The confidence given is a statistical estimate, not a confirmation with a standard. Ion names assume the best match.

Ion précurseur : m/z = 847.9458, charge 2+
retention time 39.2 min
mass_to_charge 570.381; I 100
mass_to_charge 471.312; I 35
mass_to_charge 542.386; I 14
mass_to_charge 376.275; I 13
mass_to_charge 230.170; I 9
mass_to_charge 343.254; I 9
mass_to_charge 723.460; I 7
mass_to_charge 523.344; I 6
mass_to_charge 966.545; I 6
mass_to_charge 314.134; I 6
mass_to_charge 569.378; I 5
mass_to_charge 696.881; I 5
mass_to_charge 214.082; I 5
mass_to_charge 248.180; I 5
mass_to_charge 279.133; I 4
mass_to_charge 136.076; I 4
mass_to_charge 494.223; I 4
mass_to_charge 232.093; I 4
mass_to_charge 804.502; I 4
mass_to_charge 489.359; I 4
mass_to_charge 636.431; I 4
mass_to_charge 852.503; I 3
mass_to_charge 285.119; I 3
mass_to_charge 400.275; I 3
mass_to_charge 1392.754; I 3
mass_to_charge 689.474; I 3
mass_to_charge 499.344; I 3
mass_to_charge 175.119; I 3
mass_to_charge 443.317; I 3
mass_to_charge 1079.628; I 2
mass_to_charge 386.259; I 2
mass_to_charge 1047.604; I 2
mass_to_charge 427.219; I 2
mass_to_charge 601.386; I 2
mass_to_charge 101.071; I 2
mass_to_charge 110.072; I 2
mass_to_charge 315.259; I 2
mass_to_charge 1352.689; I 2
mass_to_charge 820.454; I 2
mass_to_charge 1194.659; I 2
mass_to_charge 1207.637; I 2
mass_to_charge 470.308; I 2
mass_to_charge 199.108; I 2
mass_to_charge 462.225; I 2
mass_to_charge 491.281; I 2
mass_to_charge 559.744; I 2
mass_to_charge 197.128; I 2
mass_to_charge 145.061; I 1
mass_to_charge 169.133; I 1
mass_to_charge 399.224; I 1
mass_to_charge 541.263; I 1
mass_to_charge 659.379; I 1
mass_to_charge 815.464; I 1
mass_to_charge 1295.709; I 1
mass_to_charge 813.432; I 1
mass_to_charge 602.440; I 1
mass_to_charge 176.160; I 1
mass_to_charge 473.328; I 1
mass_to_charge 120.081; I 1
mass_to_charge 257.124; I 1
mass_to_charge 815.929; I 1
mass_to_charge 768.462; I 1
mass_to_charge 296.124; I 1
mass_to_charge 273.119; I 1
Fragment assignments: 376.28 (y1 +K[TMT6plex]), 523.34 (y2 +F), 636.43 (y3 +L), 723.46 (y4 +S), 852.50 (y5 +E), 966.55 (y6 +N), 1079.63 (y7 +L), 1194.66 (y8 +D), 1295.71 (y9 +T), 1392.75 (y10 +P), 696.88 (y10 2+), 145.06 (b2 +SG), 232.09 (b3 +S), 214.08 (b3-H2O), 285.12 (b4-H2O), 296.12 (int PTD-H2O), 314.13 (int PTD), 427.22 (int PTDL), 541.26 (int PTDLN), 120.08 (immonium F), 230.17 (cleaved tag)
Assignment: SGSAPTDLNESLFK[TMT6plex]
Assignment confidence: firm
PTMs: a TMT 6/10/11-plex tag on K14
Chemical formula: C71[13C]4H120N17[15N]O26
Bonds covered: 12 of 13
Organism: Oceanidesulfovibrio marinus

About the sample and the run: Source species: Oceanidesulfovibrio marinus. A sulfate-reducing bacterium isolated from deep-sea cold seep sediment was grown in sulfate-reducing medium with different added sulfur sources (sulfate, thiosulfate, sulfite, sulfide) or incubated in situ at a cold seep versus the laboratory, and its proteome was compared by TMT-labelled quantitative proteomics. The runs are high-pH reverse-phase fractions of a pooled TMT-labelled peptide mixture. Recorded for this sample: run type: fraction series; strain: CS1; material: cells. Digestion was done with trypsin. MS/MS on Q Exactive Plus, fragmentation by HCD.